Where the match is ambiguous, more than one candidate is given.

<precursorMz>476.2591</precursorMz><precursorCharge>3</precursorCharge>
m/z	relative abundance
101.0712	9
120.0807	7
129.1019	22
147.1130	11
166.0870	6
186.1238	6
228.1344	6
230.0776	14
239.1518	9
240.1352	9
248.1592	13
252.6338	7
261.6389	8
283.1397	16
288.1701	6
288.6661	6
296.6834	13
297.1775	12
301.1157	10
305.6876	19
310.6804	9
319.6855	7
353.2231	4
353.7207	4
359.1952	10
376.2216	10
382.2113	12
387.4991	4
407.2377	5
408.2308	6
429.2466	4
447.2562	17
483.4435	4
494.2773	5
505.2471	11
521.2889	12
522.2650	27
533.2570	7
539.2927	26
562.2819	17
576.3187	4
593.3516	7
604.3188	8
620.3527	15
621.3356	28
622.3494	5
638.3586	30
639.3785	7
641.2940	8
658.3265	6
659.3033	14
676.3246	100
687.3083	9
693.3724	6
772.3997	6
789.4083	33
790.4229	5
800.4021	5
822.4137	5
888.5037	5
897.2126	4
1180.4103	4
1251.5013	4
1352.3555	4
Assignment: QKPANVLNDAQTK
Reliability: 99%
Modifications: none
Share of listed intensity explained: 69%
Backbone bonds with an ion: 8 of 12
Protein match: Thyroglobulin (TG, P01266)
Protein's organism: Homo sapiens
Residues the ladder does not order: Q1-N5
Matched peaks:
101.0712	a1
120.0807	b2-H2O++
129.1019	y1-H2O
147.1130	y1
228.1344	LN internal
230.0776	ND internal
239.1518	b2-H2O
240.1352	b2-NH3
248.1592	y2
261.6389	b5-NH3++
283.1397	PAN internal
301.1157	NDA internal
310.6804	b6-H2O++
319.6855	b6++
359.1952	y3-NH3
376.2216	y3
407.2377	b4-H2O
408.2308	b4-NH3
429.2466	y4-H2O
447.2562	y4
521.2889	b5-H2O
522.2650	b5-NH3
539.2927	b5
562.2819	y5
620.3527	b6-H2O
621.3356	b6-NH3
638.3586	b6
659.3033	y6-NH3
676.3246	y6
789.4083	y7

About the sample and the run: Sample source (organism): Homo sapiens. Cleavage enzyme: trypsin. The experiment used HCD for fragmentation.